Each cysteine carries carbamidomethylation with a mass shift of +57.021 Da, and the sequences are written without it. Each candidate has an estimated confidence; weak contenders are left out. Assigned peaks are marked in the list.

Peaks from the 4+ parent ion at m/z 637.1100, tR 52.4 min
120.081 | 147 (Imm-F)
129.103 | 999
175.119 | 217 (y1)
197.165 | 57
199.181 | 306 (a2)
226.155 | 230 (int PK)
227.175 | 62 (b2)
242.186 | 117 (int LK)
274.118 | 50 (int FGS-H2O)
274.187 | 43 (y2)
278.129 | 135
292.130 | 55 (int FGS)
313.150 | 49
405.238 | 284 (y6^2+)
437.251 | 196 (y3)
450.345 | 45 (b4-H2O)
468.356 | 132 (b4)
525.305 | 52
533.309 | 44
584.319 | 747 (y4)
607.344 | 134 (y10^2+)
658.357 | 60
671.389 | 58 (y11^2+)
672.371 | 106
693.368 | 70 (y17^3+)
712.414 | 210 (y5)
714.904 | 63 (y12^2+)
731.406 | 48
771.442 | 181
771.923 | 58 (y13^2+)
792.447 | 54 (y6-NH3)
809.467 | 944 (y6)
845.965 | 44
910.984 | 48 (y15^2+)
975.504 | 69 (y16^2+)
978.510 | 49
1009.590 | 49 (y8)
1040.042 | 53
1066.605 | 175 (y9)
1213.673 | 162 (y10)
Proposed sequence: LLKLKEMFNSKFGSIPKFYVR - good, 90%
Mods: none
Error: -7.1 ppm
Intensity explained: 72%
Protein: N-acetylgalactosamine kinase (GALK2, Q01415)
Location: 19-39
Protein's organism: Homo sapiens
Residues the ladder does not order: K3-L4, M7-F8, S14-I15

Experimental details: Organism: Homo sapiens. Digestion: trypsin. Precursor fragmentation: HCD.